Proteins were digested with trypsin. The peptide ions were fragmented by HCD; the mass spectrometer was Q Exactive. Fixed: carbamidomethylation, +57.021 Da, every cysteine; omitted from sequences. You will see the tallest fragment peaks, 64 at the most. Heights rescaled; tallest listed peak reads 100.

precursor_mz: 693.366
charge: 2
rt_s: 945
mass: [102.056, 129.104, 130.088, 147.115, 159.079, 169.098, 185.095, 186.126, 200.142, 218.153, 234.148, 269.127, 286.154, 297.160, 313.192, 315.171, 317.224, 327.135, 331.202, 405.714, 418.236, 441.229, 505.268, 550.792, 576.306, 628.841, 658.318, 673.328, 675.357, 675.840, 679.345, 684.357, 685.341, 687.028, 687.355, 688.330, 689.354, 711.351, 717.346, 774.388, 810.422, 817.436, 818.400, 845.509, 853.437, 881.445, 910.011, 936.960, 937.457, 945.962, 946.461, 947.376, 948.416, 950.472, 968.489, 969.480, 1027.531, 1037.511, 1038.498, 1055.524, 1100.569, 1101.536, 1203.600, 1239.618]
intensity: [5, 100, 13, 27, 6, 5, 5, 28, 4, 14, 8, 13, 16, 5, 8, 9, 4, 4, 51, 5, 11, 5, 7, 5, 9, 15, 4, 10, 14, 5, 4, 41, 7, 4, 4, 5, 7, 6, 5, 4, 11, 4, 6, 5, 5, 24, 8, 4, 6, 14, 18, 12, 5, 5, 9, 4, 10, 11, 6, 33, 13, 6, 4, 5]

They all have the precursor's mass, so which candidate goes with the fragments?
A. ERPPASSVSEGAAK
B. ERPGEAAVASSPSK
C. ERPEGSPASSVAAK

The answer is B, ERPGEAAVASSPSK.

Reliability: 0.99
Fragment matches: [(147.115, "y1"), (234.148, "y2"), (331.202, "y3"), (418.236, "y4"), (505.268, "y5"), (576.306, "y6"), (1100.569, "y12"), (550.792, "y12++"), (628.841, "y13++"), (286.154, "b2"), (711.351, "b7"), (810.422, "b8"), (405.714, "b8++"), (881.445, "b9"), (441.229, "b9++"), (968.489, "b10"), (1055.524, "b11"), (1239.618, "b13"), (129.104, "y1-H2O"), (130.088, "y1-NH3"), (313.192, "y3-H2O"), (269.127, "b2-NH3"), (950.472, "b10-H2O"), (1037.511, "b11-H2O"), (1038.498, "b11-NH3"), (102.056, "a1"), (1027.531, "a11"), (684.357, "precursor-H2O++"), (159.079, "internal AS"), (185.095, "internal SP")]